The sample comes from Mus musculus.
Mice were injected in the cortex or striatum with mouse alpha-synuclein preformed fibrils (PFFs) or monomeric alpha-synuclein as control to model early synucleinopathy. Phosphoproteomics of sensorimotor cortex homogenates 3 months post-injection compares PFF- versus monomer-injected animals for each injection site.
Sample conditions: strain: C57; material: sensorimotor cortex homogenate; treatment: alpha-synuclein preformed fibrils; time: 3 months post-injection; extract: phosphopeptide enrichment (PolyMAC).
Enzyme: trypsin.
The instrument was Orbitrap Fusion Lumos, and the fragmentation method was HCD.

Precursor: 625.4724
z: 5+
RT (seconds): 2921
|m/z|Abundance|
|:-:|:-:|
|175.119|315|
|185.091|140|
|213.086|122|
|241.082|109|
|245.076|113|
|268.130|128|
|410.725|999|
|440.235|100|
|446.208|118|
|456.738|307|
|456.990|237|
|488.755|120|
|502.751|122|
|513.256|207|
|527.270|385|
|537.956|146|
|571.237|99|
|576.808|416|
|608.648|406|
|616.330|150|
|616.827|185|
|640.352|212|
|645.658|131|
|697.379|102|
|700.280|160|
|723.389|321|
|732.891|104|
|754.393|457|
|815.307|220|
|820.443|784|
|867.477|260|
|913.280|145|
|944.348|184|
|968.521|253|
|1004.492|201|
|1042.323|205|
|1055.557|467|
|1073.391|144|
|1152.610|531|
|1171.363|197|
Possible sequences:
1) KDES[+79.9663]EEDEEEPDFAVHSHLPPLHSNR (prob. 99%)
PTMs: phosphorylation on S4 | Formula: C129H192N37O52P | Precursor mass error: +0.0 ppm | Share of listed intensity explained: 51% | Cleavages seen: 11 of 25 | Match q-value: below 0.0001 | Protein: Protein FAM163B (Fam163b, Q8BUM6) | Measured neutral mass: 3122.326 Da
Peak annotations: {"y1": 175.119, "y4": 513.256, "y6": 723.389, "y7": 820.443, "y7++": 410.725, "y12++": 697.379, "y13++": 732.891, "y14+++": 537.956, "y16+++": 608.648, "b7": 913.280, "b8": 1042.323, "b9": 1171.363, "b5-H3PO4": 571.237, "b6-H3PO4": 700.280, "b7-H3PO4": 815.307, "b8-H3PO4": 944.348, "b9-H3PO4": 1073.391, "int PD-CO": 185.091, "int PD": 213.086, "int DE": 245.076}